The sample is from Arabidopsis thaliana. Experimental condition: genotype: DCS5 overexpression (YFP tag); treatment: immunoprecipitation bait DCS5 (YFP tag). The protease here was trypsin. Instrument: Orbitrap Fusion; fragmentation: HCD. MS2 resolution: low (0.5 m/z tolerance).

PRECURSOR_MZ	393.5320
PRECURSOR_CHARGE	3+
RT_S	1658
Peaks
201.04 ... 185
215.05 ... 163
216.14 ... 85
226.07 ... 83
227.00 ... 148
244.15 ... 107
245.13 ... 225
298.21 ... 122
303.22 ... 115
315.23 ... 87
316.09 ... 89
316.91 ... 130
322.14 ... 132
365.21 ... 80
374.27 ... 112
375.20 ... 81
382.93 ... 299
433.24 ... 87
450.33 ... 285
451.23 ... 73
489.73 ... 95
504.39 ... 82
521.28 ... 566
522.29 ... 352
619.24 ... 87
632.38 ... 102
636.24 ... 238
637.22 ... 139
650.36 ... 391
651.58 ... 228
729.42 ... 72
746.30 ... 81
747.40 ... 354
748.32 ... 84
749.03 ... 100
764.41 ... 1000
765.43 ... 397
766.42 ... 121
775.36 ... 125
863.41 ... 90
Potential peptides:
#1 AEDVNEAFRK: near certain, 99%
Measured neutral mass: 1177.574 Da; Specificity: one end was not made by the enzyme; Order not shown by the fragments: A1-E2, R9-K10
Annotation: b2 201.04, y2 303.22, b3 316.09, b7^2 365.21, y6^2 382.93, y3-17 433.24, y3 450.33, y3 iso1 451.23, y8^2 489.73, y4 521.28, y5-18 632.38, y5 650.36, b7 729.42, y6-17 747.40, y6-17 iso1 748.32, y6 764.41, y6 iso1 765.43, y7 863.41